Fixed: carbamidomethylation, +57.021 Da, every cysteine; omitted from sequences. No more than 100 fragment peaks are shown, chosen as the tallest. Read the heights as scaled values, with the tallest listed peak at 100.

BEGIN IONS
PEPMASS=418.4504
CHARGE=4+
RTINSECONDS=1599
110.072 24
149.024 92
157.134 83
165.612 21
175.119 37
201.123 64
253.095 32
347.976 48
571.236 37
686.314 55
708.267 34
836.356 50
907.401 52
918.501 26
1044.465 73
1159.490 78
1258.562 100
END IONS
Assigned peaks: {"immonium H": 110.07, "y(1)": 175.12, "a(2)": 201.12, "internal DH": 253.10, "y(9)-H2O 2+": 571.24, "y(11) 2+": 686.31, "y(5)": 708.27, "y(6)": 836.36, "y(7)": 907.40, "y(8)": 1044.47, "y(9)": 1159.49, "y(10)": 1258.56}
Peptide: VEALVDHAKEECDR [99%]
Modifications: only the fixed ones; Theoretical neutral mass: 1669.7730 Da; Error: -0.3 ppm; Bonds covered: 8 of 13; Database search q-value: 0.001; Organism: Bos taurus; Neutral mass: 1669.772 Da

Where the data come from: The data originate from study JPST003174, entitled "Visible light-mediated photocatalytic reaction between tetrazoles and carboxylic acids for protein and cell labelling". Digest: trypsin. Fragmentation: HCD.